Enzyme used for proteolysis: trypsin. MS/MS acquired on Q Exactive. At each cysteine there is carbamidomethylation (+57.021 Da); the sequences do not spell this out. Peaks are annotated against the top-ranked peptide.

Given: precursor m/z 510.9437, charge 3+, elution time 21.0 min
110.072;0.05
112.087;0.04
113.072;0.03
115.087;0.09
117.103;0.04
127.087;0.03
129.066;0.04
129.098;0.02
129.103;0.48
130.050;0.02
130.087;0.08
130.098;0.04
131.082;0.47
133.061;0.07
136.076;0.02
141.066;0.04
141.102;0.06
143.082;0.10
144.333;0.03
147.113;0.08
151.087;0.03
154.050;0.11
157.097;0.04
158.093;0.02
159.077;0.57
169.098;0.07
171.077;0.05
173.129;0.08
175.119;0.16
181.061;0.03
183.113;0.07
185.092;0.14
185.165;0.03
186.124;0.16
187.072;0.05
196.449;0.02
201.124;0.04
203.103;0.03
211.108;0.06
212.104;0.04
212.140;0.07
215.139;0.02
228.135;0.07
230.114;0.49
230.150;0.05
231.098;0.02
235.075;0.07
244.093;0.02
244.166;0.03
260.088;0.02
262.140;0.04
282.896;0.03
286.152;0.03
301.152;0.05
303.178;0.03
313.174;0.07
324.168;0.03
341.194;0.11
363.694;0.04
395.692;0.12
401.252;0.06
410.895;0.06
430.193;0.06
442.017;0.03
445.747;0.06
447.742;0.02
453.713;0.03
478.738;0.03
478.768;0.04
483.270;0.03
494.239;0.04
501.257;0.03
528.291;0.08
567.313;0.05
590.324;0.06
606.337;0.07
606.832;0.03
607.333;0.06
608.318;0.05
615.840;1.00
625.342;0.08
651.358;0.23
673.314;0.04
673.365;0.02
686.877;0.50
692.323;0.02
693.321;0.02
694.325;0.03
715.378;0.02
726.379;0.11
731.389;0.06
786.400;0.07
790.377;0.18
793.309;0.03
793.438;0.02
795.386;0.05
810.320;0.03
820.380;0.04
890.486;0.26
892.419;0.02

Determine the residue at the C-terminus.
Arginine, symbol R.

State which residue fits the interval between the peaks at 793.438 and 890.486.
Here the gap is 97.048, a match for proline (P) with its residue mass of 97.053.

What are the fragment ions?
y1 (175.119); y2 (303.178); y4 (528.291); y5 (625.342); y5^2+ (313.174); y7 (793.438); y8 (890.486); y8^2+ (445.747); y10^2+ (567.313); y11^2+ (615.840); y12^2+ (651.358); y13^2+ (686.877); b2 (159.077); b3 (230.114); b4 (301.152); y1-17 (158.093); y2-17 (286.152); y5-17 (608.318); y11-18^2+ (606.832); y11-17^2+ (607.333); b2-18 (141.066); b3-18 (212.104); a2 (131.082); int. AA-28 (115.087); int. AP-28 (141.102); int. AA (143.082); int. PS-28 (157.097); int. AP (169.098); int. PS (185.092); int. PSR (341.194); int. PSRPPA (606.337); imm(R-17) (112.087)

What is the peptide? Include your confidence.
SAAAPSRPPAPPQQR, 99%

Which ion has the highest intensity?
You are looking at y11^2+ at m/z 615.840, which corresponds to the last 11 residues (PSRPPAPPQQR), charge 2+.